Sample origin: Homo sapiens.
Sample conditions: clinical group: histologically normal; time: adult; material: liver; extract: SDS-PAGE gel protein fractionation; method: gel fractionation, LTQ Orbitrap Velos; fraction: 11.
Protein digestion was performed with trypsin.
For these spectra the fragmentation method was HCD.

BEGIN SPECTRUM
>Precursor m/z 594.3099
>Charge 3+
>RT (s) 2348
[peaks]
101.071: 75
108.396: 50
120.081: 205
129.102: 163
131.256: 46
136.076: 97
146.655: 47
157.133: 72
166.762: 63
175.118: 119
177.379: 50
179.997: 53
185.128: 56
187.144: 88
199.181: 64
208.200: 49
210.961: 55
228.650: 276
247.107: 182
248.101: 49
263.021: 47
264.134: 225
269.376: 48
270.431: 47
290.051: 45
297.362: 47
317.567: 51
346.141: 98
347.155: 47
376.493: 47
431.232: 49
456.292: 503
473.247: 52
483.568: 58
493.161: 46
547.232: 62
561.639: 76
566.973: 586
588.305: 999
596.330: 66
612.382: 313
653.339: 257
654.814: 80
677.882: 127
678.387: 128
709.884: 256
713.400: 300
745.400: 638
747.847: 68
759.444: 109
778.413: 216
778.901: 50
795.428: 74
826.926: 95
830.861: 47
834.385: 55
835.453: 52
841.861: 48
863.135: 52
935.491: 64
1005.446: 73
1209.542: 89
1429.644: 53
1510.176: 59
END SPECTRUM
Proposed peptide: QYALDRM[Oxidation]QFGVPLAR
ID confidence: secure, 99%
Close rivals: none found
Modifications: oxidation on M7; Elemental formula: C79H125N23O22S; Monoisotopic mass: 1779.9090 Da; Precursor error: -0.6 ppm; Bond coverage: 8 of 14; Organism: Homo sapiens; Precursor neutral mass: 1779.908 Da; Stretches of unproven order: D5-Q8, G10-V11, P12-A14
Ions assigned:
- precursor-H2O^3, 588.305
- y(13)^2, 745.400
- y(4), 456.292
- y(6), 612.382
- y(13)-CH4SO^2, 713.400
- y(4)^2, 228.650
- y(11)^2, 653.339
- y(12)^2, 709.884
- a(2), 264.134
- immonium F, 120.081
- y(12)-CH4SO^2 13C, 678.387
- y(12)-CH4SO^2, 677.882
- y(1), 175.118
- y(7), 759.444
- b(3)-NH3, 346.141
- immonium Y, 136.076
- y(14)^2, 826.926
- b(10)-NH3, 1209.542
- a(1), 101.071
- b(8)-NH3, 1005.446
- int AL-CO, 157.133
- int DRM[Oxidation]Q, 547.232
- int AL, 185.128